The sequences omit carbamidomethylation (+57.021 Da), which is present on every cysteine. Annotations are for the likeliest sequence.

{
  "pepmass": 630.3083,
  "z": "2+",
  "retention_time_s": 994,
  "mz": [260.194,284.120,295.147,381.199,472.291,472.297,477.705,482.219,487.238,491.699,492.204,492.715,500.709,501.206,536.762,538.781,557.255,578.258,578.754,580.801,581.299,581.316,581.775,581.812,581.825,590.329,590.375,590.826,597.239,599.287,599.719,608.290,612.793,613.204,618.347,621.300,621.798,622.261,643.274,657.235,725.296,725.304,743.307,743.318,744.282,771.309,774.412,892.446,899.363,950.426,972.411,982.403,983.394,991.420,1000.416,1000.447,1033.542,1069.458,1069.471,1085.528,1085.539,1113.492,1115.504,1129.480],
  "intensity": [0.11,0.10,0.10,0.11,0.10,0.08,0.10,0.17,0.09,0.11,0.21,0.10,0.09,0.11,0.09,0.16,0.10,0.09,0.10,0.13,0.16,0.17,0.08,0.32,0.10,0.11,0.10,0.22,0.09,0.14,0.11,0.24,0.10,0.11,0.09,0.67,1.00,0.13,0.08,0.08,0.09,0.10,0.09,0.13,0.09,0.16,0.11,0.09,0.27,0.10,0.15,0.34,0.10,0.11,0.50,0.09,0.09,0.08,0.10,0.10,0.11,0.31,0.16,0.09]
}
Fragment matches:
260.194: y2 +LK
618.347: y5 +EQT
771.309: b5
899.363: b6 +Q
1000.416: b7 +T
500.709: b7++
1113.492: b8 +L
557.255: b8++
972.411: y7-H2O
1129.480: y8-NH3
982.403: b7-H2O
983.394: b7-NH3
491.699: b7-H2O++
492.204: b7-NH3++
743.307: a5
581.316: parent-H3PO4++
621.300: parent-H2O++
621.798: parent-NH3++
501.206: b7++ M+1
First choice: IREY(ph)EQTLK (very strong)
Elemental formula: C52H87N14O20P
Monoisotopic mass: 1258.5959 Da
Precursor error: +4.9 ppm
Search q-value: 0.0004
Measured neutral mass: 1258.602 Da
Stretches of unproven order: I1-Y4

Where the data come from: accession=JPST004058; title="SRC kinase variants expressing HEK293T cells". Sample species: Homo sapiens. Experimental condition: strain: HEK293T; material: cell lysate; extract: TiO2 phosphopeptide enrichment. The protease used was trypsin.